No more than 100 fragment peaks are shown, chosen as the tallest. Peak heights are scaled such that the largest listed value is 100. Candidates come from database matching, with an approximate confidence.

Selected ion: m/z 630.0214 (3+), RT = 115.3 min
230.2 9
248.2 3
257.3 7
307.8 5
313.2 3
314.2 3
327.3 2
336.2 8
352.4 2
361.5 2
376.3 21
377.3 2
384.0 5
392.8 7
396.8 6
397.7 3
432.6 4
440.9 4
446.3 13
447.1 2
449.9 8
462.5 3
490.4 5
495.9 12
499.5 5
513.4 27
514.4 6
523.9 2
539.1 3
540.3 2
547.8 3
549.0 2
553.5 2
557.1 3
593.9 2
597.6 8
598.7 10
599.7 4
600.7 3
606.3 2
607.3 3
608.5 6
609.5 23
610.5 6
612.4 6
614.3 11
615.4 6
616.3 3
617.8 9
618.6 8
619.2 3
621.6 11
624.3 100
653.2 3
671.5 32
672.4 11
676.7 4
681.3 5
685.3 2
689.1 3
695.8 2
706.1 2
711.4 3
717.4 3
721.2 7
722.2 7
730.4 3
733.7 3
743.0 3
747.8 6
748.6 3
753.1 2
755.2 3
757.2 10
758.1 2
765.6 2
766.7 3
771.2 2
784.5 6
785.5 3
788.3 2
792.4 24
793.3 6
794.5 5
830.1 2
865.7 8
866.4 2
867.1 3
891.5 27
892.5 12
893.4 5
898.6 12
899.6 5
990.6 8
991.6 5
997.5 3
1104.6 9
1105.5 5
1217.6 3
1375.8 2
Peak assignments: {"336.2": "y4(2+)", "376.3": "y1", "377.3": "y1 iso1", "446.3": "b6(2+)", "449.9": "y6(2+)", "495.9": "b7(2+)", "499.5": "y7(2+)", "513.4": "y2", "514.4": "y2 iso1", "609.5": "b9(2+)", "614.3": "y3", "624.3": "p-H2O(3+)", "671.5": "y4", "672.4": "y4 iso1", "757.2": "b12(2+)", "784.5": "y5", "785.5": "y5 iso1", "792.4": "b5", "793.3": "b5 iso1", "891.5": "b6", "892.5": "b6 iso1", "898.6": "y6", "899.6": "y6 iso1", "990.6": "b7", "991.6": "b7 iso1", "997.5": "y7", "1104.6": "b8", "1105.5": "b8 iso1", "1217.6": "b9", "1375.8": "b11"}
Suggested sequence: (tmt)-MC(cam)SLAVVNLGTHK(tmt)
Probability correct: 99%
Molecular formula: C76[13C]8H144N20[15N]2O22S2 | Error: -2.8 ppm | Matched intensity: 60% | Backbone bonds with an ion: 8 of 12 | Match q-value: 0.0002 | From protein: Gem-associated protein 4 (GEMIN4, P57678) | Protein positions: 564-576 | Taxon: Homo sapiens

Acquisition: Sample organism: Homo sapiens. For digestion, trypsin was used. Mass spectrometer Orbitrap Fusion, fragmentation CID. Low-resolution MS/MS; allow 0.5 m/z on fragment masses.